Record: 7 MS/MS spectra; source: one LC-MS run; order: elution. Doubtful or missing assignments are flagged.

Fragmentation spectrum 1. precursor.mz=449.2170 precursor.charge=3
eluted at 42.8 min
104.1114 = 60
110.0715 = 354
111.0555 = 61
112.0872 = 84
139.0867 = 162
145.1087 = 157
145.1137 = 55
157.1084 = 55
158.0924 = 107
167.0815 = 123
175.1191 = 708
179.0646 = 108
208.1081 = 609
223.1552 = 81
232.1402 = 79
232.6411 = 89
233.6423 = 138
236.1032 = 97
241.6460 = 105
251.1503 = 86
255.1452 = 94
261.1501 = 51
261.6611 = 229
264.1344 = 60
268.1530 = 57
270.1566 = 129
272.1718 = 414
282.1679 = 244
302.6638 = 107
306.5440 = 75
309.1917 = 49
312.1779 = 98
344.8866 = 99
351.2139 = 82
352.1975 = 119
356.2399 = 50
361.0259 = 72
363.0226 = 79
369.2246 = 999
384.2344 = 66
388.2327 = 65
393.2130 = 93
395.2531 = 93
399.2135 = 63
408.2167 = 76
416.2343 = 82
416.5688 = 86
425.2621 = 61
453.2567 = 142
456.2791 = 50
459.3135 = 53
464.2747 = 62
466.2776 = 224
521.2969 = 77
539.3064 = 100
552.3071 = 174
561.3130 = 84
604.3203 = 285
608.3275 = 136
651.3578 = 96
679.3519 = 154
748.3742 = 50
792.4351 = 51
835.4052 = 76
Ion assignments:
| m/z | ion |
|---|---|
| 175.1191 | y1 +R |
| 272.1718 | y2 +P |
| 369.2246 | y3 +P |
| 466.2776 | y4 +P |
| 233.6423 | y4^2 |
| 282.1679 | b1 +[iTRAQ4plex]-H |
| 395.2531 | b2 +L |
| 241.6460 | b3^2 +S |
| 539.3064 | b4 +G |
| 270.1566 | b4^2 |
| 157.1084 | y1-H2O |
| 158.0924 | y1-NH3 |
| 255.1452 | y2-NH3 |
| 351.2139 | y3-H2O |
| 352.1975 | y3-NH3 |
| 268.1530 | y5-H3PO4^2 |
| 464.2747 | b3-H2O |
| 232.6411 | b3-H2O^2 |
| 521.2969 | b4-H2O |
| 261.1501 | b4-H2O^2 |
| 608.3275 | b5-H2O |
| 110.0715 | H immonium |
| 112.0872 | R-NH3 immonium |
| 145.1087 | tag ion |
Putative peptide: [iTRAQ4plex]-HLSGSSS[Phospho]PPPR
How sure: 85%
Runners-up: [iTRAQ4plex]-HLSGS[Phospho]SSPPPR (5%); [iTRAQ4plex]-HLSGSS[Phospho]SPPPR (5%)
Positional isomers that this scan does not fully resolve.
Modified residues: an iTRAQ 4-plex tag on the N-terminus and phosphorylation on S7 | Theoretical neutral mass: 1344.6309 Da | Mass error: -1.3 ppm | Cleavages seen: 8 of 10 | Taxon: Mus musculus | Measured neutral mass: 1344.629 Da | Order not shown by the fragments: S5-S7

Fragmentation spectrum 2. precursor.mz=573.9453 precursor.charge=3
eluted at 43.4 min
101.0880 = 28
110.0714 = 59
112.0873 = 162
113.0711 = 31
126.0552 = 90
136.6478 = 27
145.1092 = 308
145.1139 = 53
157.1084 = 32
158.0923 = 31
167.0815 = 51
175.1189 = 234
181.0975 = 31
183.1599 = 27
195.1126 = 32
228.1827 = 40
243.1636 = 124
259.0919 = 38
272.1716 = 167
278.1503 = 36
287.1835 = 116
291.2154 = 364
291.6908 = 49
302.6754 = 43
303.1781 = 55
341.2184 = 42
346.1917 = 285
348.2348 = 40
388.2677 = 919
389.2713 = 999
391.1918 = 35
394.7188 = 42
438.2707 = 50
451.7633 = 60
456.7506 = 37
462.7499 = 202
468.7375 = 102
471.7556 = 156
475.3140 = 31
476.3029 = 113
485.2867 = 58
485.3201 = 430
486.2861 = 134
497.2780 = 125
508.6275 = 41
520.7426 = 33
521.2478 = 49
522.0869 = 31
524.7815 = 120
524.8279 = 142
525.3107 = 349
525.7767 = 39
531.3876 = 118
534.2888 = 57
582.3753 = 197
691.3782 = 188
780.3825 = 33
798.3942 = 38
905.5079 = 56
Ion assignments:
| m/z | ion |
|---|---|
| 291.2154 | y1 +K[iTRAQ4plex] |
| 388.2677 | y2 +P |
| 485.3201 | y3 +P |
| 243.1636 | y3^2 |
| 582.3753 | y4 +P |
| 291.6908 | y4^2 |
| 438.2707 | b2 +[iTRAQ4plex]-HR |
| 302.6754 | b4-H3PO4^2 |
| 691.3782 | b5-H3PO4 |
| 346.1917 | b5-H3PO4^2 |
| 394.7188 | b6-H3PO4^2 |
| 520.7426 | b8-H3PO4^2 |
| 110.0714 | H immonium |
| 112.0873 | R-NH3 immonium |
| 145.1092 | tag ion |
Putative peptide: [iTRAQ4plex]-HRPS[Phospho]SPAT[Phospho]PPPK[iTRAQ4plex]
How sure: 65%
Runners-up: [iTRAQ4plex]-HRPSS[Phospho]PAT[Phospho]PPPK[iTRAQ4plex] (30%)
Positional isomers that this scan does not fully resolve.
Taxon: Mus musculus | Measured neutral mass: 1718.814 Da

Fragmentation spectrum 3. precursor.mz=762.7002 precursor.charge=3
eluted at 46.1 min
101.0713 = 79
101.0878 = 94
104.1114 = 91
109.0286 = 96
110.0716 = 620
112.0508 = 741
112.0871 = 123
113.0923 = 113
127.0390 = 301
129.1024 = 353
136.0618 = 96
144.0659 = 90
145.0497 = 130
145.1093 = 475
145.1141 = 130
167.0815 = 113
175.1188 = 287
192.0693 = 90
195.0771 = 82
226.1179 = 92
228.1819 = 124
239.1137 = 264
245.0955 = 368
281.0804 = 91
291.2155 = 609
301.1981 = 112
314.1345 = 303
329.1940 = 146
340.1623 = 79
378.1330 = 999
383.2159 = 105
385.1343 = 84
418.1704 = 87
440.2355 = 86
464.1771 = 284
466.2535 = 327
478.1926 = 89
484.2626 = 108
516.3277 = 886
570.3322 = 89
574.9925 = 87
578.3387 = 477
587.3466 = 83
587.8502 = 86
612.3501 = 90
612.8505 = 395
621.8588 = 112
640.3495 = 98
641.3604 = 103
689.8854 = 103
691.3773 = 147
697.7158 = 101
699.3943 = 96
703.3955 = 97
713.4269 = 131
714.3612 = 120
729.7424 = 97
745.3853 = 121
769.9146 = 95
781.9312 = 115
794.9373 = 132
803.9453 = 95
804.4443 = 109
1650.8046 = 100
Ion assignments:
| m/z | ion |
|---|---|
| 291.2155 | y1 +K[iTRAQ4plex] |
| 516.3277 | y3 +PQ |
| 587.3466 | y8^2 |
| 383.2159 | b2 +[iTRAQ4plex]-TH |
| 484.2626 | b3 +T |
| 699.3943 | y5-H2O |
| 578.3387 | y8-H2O^2 |
| 621.8588 | y9-H3PO4^2 |
| 466.2535 | b3-H2O |
| 101.0713 | Q immonium |
| 110.0716 | H immonium |
| 145.1093 | tag ion |
| 587.8502 | y8^2 isotope |
Putative peptide: [iTRAQ4plex]-THTPS[Phospho]PTS[Phospho]PK[iTRAQ4plex]SNSPQK[iTRAQ4plex]
How sure: 35%
Runners-up: [iTRAQ4plex]-THTPS[Phospho]PTSPK[iTRAQ4plex]SNS[Phospho]PQK[iTRAQ4plex] (20%); [iTRAQ4plex]-THT[Phospho]PSPTS[Phospho]PK[iTRAQ4plex]SNSPQK[iTRAQ4plex] (10%); [iTRAQ4plex]-THTPSPT[Phospho]S[Phospho]PK[iTRAQ4plex]SNSPQK[iTRAQ4plex] (5%); other (30%)
Positional isomers that this scan does not fully resolve.
Measured neutral mass: 2285.079 Da

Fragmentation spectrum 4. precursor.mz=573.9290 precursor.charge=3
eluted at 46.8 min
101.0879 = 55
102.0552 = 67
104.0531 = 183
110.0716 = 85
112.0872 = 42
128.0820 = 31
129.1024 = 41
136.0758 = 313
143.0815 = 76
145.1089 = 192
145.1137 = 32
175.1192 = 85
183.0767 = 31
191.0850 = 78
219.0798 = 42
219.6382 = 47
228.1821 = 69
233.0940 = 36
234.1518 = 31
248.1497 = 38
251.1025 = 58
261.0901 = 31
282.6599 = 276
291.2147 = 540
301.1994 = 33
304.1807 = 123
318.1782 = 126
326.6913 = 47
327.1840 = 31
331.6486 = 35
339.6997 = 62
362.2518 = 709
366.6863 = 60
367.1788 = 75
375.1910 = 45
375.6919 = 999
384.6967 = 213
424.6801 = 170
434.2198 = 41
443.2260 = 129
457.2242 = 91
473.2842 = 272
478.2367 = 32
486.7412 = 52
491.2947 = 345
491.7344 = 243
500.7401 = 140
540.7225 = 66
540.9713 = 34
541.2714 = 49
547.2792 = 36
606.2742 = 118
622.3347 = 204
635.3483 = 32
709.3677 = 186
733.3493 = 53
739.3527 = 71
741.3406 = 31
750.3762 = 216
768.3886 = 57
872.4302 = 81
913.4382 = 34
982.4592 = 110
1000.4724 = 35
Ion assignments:
| m/z | ion |
|---|---|
| 291.2147 | y1 +K[iTRAQ4plex] |
| 362.2518 | y2 +A |
| 491.2947 | y3 +E |
| 622.3347 | y4 +M |
| 709.3677 | y5 +S |
| 872.4302 | y6 +Y |
| 219.6382 | b2^2 +[iTRAQ4plex]-HR |
| 248.1497 | b3^2 +G |
| 331.6486 | b4^2 +S[Phospho] |
| 424.6801 | b6^2 +AD |
| 473.2842 | y3-H2O |
| 282.6599 | b4-H3PO4^2 |
| 635.3483 | b5-H3PO4 |
| 318.1782 | b5-H3PO4^2 |
| 750.3762 | b6-H3PO4 |
| 375.6919 | b6-H3PO4^2 |
| 913.4382 | b7-H3PO4 |
| 457.2242 | b7-H3PO4^2 |
| 1000.4724 | b8-H3PO4 |
| 500.7401 | b8-H3PO4^2 |
| 540.7225 | b8-H2O^2 |
| 541.2714 | precursor-H3PO4^3 |
| 191.0850 | internal SM-CO |
| 219.0798 | internal SM |
| 233.0940 | internal ME-CO |
| 251.1025 | internal YS |
| 261.0901 | internal ME |
| 102.0552 | E immonium |
| 104.0531 | M immonium |
| 110.0716 | H immonium |
| 112.0872 | R-NH3 immonium |
| 136.0758 | Y immonium |
| 145.1089 | tag ion |
Putative peptide: [iTRAQ4plex]-HRGS[Phospho]ADYSMEAK[iTRAQ4plex]
How sure: 99%
Modified residues: an iTRAQ 4-plex tag on the N-terminus, phosphorylation on S4 and an iTRAQ 4-plex tag on K12 | Theoretical neutral mass: 1718.7691 Da | Mass error: -2.3 ppm | Cleavages seen: 9 of 11 | Taxon: Mus musculus | Measured neutral mass: 1718.765 Da | Order not shown by the fragments: H1-R2, A5-D6

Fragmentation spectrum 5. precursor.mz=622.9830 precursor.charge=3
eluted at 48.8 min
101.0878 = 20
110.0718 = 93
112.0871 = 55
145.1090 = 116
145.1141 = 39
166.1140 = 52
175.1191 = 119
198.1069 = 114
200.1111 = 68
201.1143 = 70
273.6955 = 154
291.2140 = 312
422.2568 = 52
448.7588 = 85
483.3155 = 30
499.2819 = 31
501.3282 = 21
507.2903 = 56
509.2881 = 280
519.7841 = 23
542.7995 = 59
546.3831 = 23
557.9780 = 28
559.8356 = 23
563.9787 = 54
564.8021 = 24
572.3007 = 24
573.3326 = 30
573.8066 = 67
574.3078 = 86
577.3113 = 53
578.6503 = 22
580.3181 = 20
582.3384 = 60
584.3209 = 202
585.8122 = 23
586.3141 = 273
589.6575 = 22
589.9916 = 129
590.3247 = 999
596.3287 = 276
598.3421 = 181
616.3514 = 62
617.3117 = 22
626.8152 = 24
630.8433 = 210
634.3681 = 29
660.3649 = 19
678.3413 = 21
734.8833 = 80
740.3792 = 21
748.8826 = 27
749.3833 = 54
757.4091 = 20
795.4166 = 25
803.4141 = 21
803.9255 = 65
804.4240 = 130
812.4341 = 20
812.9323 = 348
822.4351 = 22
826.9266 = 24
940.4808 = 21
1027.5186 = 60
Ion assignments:
| m/z | ion |
|---|---|
| 291.2140 | y1 +K[iTRAQ4plex] |
| 422.2568 | y2 +M |
| 509.2881 | y3 +S |
| 448.7588 | y5^2 +K[iTRAQ4plex]D |
| 499.2819 | y6^2 +T |
| 542.7995 | y7^2 +S |
| 501.3282 | b3 +[iTRAQ4plex]-RLS |
| 616.3514 | b4 +D |
| 577.3113 | y8-H3PO4^2 |
| 678.3413 | y10-H3PO4^2 |
| 734.8833 | y11-H3PO4^2 |
| 483.3155 | b3-H2O |
| 598.3421 | b4-H2O |
| 573.3326 | b8-H3PO4^2 |
| 630.8433 | b9-H3PO4^2 |
| 590.3247 | precursor-H3PO4^3 |
| 617.3117 | precursor-NH3^3 |
| 112.0871 | R-NH3 immonium |
| 145.1090 | tag ion |
Putative peptide: [iTRAQ4plex]-RLSDS[Phospho]STK[iTRAQ4plex]DSMK[iTRAQ4plex]
How sure: 80%
Runners-up: [iTRAQ4plex]-RLSDSS[Phospho]TK[iTRAQ4plex]DSMK[iTRAQ4plex] (15%)
Positional isomers that this scan does not fully resolve.
Taxon: Mus musculus | Measured neutral mass: 1865.927 Da

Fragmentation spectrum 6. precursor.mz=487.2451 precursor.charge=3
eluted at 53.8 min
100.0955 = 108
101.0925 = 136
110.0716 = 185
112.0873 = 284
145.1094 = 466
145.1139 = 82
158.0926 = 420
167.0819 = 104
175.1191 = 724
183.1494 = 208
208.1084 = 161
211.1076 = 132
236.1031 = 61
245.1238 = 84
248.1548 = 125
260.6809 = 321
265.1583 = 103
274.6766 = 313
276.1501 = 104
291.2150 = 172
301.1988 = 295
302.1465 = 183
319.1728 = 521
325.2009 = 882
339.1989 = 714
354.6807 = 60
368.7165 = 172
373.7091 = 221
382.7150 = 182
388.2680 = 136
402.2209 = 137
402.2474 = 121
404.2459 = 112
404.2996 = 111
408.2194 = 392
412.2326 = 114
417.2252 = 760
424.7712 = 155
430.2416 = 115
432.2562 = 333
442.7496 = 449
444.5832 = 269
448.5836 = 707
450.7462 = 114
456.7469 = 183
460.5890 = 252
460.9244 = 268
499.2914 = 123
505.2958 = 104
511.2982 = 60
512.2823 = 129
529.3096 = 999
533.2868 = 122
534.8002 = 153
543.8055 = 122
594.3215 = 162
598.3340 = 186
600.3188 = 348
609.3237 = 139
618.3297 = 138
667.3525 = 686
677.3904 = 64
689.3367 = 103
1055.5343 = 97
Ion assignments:
| m/z | ion |
|---|---|
| 175.1191 | y1 +R |
| 319.1728 | y3 +GS |
| 432.2562 | y4 +L |
| 529.3096 | y5 +P |
| 265.1583 | y5^2 |
| 276.1501 | b1 +[iTRAQ4plex]-M |
| 274.6766 | b2^2 +K[iTRAQ4plex] |
| 677.3904 | b3 +E |
| 339.1989 | b3^2 |
| 382.7150 | b4^2 +S |
| 158.0926 | y1-NH3 |
| 245.1238 | y2-NH3 |
| 302.1465 | y3-NH3 |
| 511.2982 | y5-H2O |
| 512.2823 | y5-NH3 |
| 598.3340 | y6-H3PO4 |
| 543.8055 | y9-H3PO4^2 |
| 373.7091 | b4-H2O^2 |
| 417.2252 | b5-H3PO4^2 |
| 594.3215 | b9-H3PO4^2 |
| 248.1548 | a1 |
| 402.2474 | internal K[iTRAQ4plex]E |
| 112.0873 | R-NH3 immonium |
| 145.1094 | tag ion |
Putative peptide: [iTRAQ4plex]-MK[iTRAQ4plex]ESS[Phospho]PLGSR
How sure: 95%
Modified residues: an iTRAQ 4-plex tag on the N-terminus, an iTRAQ 4-plex tag on K2 and phosphorylation on S5 | Theoretical neutral mass: 1458.7146 Da | Mass error: -0.7 ppm | Cleavages seen: 8 of 9 | Taxon: Mus musculus | Measured neutral mass: 1458.713 Da | Order not shown by the fragments: G8-S9

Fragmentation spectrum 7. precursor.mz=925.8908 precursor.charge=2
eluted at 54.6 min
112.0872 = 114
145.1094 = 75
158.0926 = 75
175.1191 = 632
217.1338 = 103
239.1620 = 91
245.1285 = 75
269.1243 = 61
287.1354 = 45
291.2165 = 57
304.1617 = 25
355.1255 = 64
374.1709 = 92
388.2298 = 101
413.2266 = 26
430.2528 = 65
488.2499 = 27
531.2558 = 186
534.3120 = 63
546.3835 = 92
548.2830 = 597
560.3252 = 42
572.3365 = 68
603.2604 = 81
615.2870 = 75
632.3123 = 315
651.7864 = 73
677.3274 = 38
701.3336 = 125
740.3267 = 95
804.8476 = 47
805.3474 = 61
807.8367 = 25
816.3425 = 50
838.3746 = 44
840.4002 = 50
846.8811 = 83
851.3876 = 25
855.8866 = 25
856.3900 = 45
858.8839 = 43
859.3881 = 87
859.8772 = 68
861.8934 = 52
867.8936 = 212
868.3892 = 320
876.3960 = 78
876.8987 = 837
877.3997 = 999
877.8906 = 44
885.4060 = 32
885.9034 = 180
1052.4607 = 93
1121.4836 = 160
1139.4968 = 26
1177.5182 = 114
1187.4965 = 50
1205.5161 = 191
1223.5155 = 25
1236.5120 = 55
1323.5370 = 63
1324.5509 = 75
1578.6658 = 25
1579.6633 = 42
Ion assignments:
| m/z | ion |
|---|---|
| 175.1191 | y1 +R |
| 304.1617 | y2 +E |
| 548.2830 | y4 +PF |
| 677.3274 | y5 +E |
| 851.3876 | y7 +SS |
| 1052.4607 | y10 +GGS |
| 430.2528 | b2 +[iTRAQ4plex]-ER |
| 632.3123 | b4 +SD |
| 158.0926 | y1-NH3 |
| 287.1354 | y2-NH3 |
| 531.2558 | y4-NH3 |
| 1121.4836 | y11-H3PO4 |
| 1236.5120 | y12-H3PO4 |
| 1323.5370 | y13-H3PO4 |
| 740.3267 | y14-H3PO4^2 |
| 413.2266 | b2-NH3 |
| 615.2870 | b4-NH3 |
| 701.3336 | b5-H3PO4 |
| 1205.5161 | b11-H3PO4 |
| 603.2604 | b11-H3PO4^2 |
| 651.7864 | b12-H3PO4^2 |
| 1578.6658 | b14-H3PO4 |
| 876.8987 | precursor-H3PO4^2 |
| 217.1338 | internal PF-CO |
| 245.1285 | internal PF |
| 374.1709 | internal EPF |
| 112.0872 | R-NH3 immonium |
| 145.1094 | tag ion |
| 877.3997 | precursor-H3PO4^2 isotope |
| 1324.5509 | y13-H3PO4 isotope |
| 1579.6633 | b14-H3PO4 isotope |
Putative peptide: [iTRAQ4plex]-ERSDS[Phospho]GGSSSEPFER
How sure: 95%
Modified residues: an iTRAQ 4-plex tag on the N-terminus and phosphorylation on S5 | Theoretical neutral mass: 1849.7602 Da | Mass error: +3.7 ppm | Cleavages seen: 8 of 14 | Taxon: Mus musculus | Measured neutral mass: 1849.767 Da | Order not shown by the fragments: E1-R2, S3-D4, G6-S8, P12-F13

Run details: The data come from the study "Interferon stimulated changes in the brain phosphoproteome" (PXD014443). The origin of the sample is Mus musculus. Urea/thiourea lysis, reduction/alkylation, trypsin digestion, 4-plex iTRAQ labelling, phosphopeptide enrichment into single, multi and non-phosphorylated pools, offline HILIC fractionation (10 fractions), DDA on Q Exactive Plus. Sample details: material: primary astrocytes; extract: singly phosphorylated peptides; fraction: 2. Proteins were cut into peptides with trypsin.